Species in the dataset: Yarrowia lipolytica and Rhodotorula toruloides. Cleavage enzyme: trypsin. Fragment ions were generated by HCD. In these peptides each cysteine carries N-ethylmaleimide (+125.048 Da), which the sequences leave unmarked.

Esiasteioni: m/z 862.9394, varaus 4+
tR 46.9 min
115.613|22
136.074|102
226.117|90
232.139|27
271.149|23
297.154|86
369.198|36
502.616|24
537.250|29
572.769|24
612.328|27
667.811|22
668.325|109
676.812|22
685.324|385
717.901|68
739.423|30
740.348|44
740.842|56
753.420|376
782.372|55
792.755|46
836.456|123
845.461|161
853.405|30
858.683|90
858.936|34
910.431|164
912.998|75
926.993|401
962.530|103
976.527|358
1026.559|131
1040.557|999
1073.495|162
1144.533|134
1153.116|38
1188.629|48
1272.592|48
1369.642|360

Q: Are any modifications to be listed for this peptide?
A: No reportable modification.

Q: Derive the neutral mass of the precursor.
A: From (m/z − 1.00728) × 4 we get 3447.728 Da.

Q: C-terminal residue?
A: R = arginine.

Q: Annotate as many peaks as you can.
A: 232.14 [y2]; 369.20 [y3]; 668.33 [y6]; 782.37 [y7]; 853.41 [y8]; 910.43 [y9]; 1073.50 [y10]; 537.25 [y10^2]; 1144.53 [y11]; 572.77 [y11^2]; 1272.59 [y12]; 1369.64 [y13]; 685.32 [y13^2]; 271.15 [b2]; 717.90 [b14^2]; 753.42 [b15^2]; 502.62 [b15^3]; 845.46 [b17^2]; 926.99 [b18^2]; 976.53 [b19^2]; 1040.56 [b20^2]; 1153.12 [b22^2]; 1188.63 [b23^2]; 792.76 [b23^3]; 676.81 [y13-NH3^2]; 740.84 [y14-NH3^2]; 836.46 [b17-H2O^2]; 858.68 [p-NH3^4]; 226.12 [internal-QP]; 297.15 [internal-PQA]; 136.07 [imm. Y]; 858.94 [p-NH3^4+i]

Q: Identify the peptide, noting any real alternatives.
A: NRPLPSRPPPPPGAAPSYVQPQAYGANPAMHGR [99%]